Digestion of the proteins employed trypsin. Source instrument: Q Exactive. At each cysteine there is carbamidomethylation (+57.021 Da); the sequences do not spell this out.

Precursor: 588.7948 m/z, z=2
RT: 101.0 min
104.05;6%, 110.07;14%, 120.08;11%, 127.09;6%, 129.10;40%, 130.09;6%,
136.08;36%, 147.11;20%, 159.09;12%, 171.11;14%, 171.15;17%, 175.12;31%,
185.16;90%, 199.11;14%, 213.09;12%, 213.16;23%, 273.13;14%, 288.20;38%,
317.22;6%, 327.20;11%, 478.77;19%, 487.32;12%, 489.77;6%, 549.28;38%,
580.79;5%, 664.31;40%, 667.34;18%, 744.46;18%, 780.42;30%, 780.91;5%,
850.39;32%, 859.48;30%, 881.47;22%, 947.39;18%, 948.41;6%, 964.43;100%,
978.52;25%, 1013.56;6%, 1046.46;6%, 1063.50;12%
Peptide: LVNWDCTLR, firm
Mods: only the fixed ones; Error: -0.6 ppm; Cleavages seen: 7 of 8; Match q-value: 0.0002
Fragment matches: 175.12: y1, 288.20: y2, 549.28: y4, 664.31: y5, 850.39: y6, 964.43: y7, 1063.50: y8, 213.16: b2, 327.20: b3, 1046.46: y8-NH3, 185.16: a2, 159.09: W immonium